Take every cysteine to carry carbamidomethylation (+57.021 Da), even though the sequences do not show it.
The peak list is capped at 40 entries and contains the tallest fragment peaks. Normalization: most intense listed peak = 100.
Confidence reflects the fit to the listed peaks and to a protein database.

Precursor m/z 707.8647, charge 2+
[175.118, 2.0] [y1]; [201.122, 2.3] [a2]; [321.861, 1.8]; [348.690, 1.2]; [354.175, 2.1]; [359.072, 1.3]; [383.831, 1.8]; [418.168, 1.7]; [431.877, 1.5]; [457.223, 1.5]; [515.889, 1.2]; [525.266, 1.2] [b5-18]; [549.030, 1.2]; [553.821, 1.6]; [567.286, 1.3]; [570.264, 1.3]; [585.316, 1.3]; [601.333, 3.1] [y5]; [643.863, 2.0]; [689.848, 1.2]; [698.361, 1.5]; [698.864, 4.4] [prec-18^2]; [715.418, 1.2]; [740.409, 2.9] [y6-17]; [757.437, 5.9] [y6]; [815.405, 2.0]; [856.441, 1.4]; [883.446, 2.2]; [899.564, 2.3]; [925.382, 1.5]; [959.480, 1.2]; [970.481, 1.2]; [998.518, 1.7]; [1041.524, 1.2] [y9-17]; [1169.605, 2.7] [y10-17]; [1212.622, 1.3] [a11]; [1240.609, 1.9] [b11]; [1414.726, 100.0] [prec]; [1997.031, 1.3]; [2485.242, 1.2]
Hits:
1. EVQSVDRPTVER: 0.90
Monoisotopic mass: 1413.7212 Da | Share of listed intensity explained: 75% | Cleavages seen: 3 of 11 | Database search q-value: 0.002 | From protein: Uncharacterized protein (VNG_2509H, A0A510N9C4) | Protein positions: 108-119 | Organism: Halobacterium salinarum | Precursor neutral mass: 1413.715 Da

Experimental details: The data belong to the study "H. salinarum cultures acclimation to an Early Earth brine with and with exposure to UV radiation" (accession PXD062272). The sample was obtained from Halobacterium salinarum NRC-1. Experimental condition: strain: NRC-1; material: cell envelope extract; extract: cell envelope proteins, tryptic digest. The proteins were cleaved with trypsin. The instrument in this experiment was maXis.